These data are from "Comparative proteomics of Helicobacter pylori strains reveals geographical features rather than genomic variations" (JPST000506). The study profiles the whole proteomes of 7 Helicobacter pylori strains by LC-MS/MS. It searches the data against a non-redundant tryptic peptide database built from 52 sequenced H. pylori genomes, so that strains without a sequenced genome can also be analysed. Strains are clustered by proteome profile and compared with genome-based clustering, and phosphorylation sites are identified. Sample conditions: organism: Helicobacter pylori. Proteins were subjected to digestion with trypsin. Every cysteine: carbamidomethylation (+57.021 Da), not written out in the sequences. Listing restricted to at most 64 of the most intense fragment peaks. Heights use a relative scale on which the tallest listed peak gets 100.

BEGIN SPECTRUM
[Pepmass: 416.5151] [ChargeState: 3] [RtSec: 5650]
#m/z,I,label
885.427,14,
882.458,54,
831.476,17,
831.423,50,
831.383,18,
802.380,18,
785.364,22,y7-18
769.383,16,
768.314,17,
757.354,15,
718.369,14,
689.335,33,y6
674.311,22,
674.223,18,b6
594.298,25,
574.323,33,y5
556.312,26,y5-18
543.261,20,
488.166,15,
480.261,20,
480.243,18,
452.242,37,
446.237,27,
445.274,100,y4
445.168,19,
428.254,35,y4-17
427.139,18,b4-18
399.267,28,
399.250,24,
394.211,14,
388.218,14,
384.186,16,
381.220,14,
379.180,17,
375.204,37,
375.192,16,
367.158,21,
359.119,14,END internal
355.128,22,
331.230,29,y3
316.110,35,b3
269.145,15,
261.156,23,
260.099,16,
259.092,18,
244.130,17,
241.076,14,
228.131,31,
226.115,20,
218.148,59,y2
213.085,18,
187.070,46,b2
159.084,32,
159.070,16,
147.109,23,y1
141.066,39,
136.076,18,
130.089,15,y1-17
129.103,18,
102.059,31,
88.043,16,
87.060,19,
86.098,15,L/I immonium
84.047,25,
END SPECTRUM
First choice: GEEENDENLAK (very high)
PTMs: none
Molecular formula: C49H78N14O24
Calculated mass: 1246.5313 Da
Matched intensity: 33%
Bond coverage: 8 of 10
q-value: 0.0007
From protein: Phosphoglycerate kinase (pgk, P56154)
Species: Helicobacter pylori
Measured neutral mass: 1246.523 Da